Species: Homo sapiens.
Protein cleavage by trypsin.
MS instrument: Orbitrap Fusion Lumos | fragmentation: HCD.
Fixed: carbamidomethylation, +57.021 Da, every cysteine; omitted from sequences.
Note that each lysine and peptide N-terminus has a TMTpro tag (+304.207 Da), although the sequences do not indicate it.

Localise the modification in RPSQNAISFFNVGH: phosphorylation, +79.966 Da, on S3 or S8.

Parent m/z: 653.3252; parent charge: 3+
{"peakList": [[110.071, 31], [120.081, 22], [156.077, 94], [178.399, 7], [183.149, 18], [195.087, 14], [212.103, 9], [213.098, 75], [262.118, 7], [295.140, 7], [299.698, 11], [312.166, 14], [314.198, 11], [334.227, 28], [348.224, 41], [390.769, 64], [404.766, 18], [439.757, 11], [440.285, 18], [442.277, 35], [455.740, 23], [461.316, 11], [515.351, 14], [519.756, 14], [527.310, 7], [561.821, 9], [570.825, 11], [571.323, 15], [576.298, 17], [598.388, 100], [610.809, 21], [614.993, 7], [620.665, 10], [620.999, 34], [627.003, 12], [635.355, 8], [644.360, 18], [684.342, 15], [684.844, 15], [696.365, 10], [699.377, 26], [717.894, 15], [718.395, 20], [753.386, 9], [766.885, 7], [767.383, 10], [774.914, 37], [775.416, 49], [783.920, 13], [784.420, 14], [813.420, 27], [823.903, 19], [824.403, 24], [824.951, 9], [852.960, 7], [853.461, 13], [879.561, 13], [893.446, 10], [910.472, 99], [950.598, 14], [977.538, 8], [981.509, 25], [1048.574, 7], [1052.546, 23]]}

What is seen for b6(2+) at 519.756 and b7(2+) at 576.298 fits S3 and does not fit S8. Site = S3; peptide = RPS[+79.9663]QNAISFFNVGH.

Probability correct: 99%
Identified fragments: 110.071 -> imm. H, 120.081 -> imm. F, 156.077 -> y1, 195.087 -> y2-H2O, 213.098 -> y2, 312.166 -> y3, 314.198 -> b3-H3PO4(2+), 461.316 -> b1, 519.756 -> b6(2+), 527.310 -> b7-H3PO4(2+), 570.825 -> b8-H3PO4(2+), 571.323 -> b8-H3PO4(2+)+i, 576.298 -> b7(2+), 610.809 -> b8-H2O(2+), 620.665 -> parent-H3PO4(3+), 644.360 -> b9-H3PO4(2+), 684.342 -> b9-H2O(2+), 684.844 -> b9-H2O(2+)+i, 717.894 -> b10-H3PO4(2+), 718.395 -> b10-H3PO4(2+)+i, 766.885 -> b10(2+), 767.383 -> b10(2+)+i, 774.914 -> b11-H3PO4(2+), 775.416 -> b11-H3PO4(2+)+i, 823.903 -> b11(2+), 824.403 -> b11(2+)+i, 852.960 -> b13-H3PO4(2+), 853.461 -> b13-H3PO4(2+)+i